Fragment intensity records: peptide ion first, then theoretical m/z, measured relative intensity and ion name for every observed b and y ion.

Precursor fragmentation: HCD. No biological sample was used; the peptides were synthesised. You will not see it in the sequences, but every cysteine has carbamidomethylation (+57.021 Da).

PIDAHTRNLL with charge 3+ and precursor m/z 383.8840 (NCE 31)
132.102 (int. 0.27) y1
326.171 (int. 0.28) b3
377.222 (int. 0.50) y6++
396.212 (int. 0.19) b7++
397.208 (int. 0.12) b4
412.741 (int. 0.18) y7++
453.233 (int. 0.15) b8++
470.254 (int. 0.36) y8++
515.330 (int. 0.23) y4
616.378 (int. 1.00) y5
753.437 (int. 0.30) y6
824.474 (int. 0.26) y7
939.501 (int. 0.22) y8

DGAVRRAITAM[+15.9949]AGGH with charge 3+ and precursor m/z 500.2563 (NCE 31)
156.077 (int. 1.00) y1
173.056 (int. 0.03) b2
213.098 (int. 0.16) y2
244.093 (int. 0.05) b3
270.120 (int. 0.07) y3
328.185 (int. 0.05) b6++
330.642 (int. 0.02) y7++
341.157 (int. 0.09) y4
363.704 (int. 0.02) b7++
420.246 (int. 0.02) b8++
470.770 (int. 0.02) b9++
488.192 (int. 0.05) y5
506.288 (int. 0.06) b10++
559.229 (int. 0.03) y6
579.806 (int. 0.06) b11++
615.325 (int. 0.10) b12++
643.835 (int. 0.19) b13++
660.277 (int. 0.05) y7
672.346 (int. 0.77) b14++

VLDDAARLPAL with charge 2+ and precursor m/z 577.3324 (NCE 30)
132.102 (int. 0.13) y1
203.139 (int. 0.04) y2
213.160 (int. 0.33) b2
300.192 (int. 0.21) y3
328.187 (int. 0.08) b3
371.198 (int. 0.03) b7++
413.276 (int. 0.04) y4
413.743 (int. 0.02) y8++
427.740 (int. 0.02) b8++
443.214 (int. 0.03) b4
476.267 (int. 0.03) b9++
511.785 (int. 0.04) b10++
514.251 (int. 0.01) b5
527.798 (int. 0.02) y10++
569.377 (int. 0.08) y5
640.414 (int. 0.20) y6
711.451 (int. 0.20) y7
741.389 (int. 0.09) b7
826.478 (int. 0.30) y8
854.473 (int. 0.16) b8
941.505 (int. 1.00) y9
1022.563 (int. 0.04) b10
1054.589 (int. 0.12) y10

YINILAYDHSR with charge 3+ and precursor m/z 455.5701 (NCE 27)
175.119 (int. 0.03) y1
200.109 (int. 0.03) y3++
257.622 (int. 0.03) y4++
262.151 (int. 0.06) y2
277.155 (int. 0.25) b2
339.154 (int. 0.12) y5++
374.672 (int. 0.22) y6++
391.198 (int. 0.15) b3
399.210 (int. 0.28) y3
431.214 (int. 0.54) y7++
487.756 (int. 0.17) y8++
504.282 (int. 0.03) b4
514.237 (int. 0.21) y4
544.778 (int. 0.45) y9++
601.320 (int. 0.14) y10++
677.300 (int. 0.54) y5
748.337 (int. 0.94) y6
861.421 (int. 1.00) y7
974.505 (int. 0.05) y8
1088.548 (int. 0.01) y9

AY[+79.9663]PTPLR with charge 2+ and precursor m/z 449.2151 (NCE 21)
175.119 (int. 0.02) y1
292.182 (int. 0.18) y5++
315.074 (int. 0.69) b2
385.256 (int. 0.09) y3
413.697 (int. 0.06) y6++
486.303 (int. 0.03) y4
513.174 (int. 0.03) b4
583.356 (int. 1.00) y5
826.386 (int. 0.02) y6

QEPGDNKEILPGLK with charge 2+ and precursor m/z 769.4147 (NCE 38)
147.113 (int. 0.21) y1
258.108 (int. 0.11) b2
260.197 (int. 0.10) y2
317.218 (int. 0.15) y3
355.161 (int. 0.02) b3
414.271 (int. 1.00) y4
506.314 (int. 0.01) y9++
527.355 (int. 0.14) y5
563.827 (int. 0.02) y10++
592.338 (int. 0.04) y11++
640.439 (int. 0.08) y6
640.864 (int. 0.21) y12++
769.482 (int. 0.12) y7
897.577 (int. 0.05) y8
1011.620 (int. 0.03) y9
1124.558 (int. 0.01) b10
1183.668 (int. 0.04) y11
1280.721 (int. 0.10) y12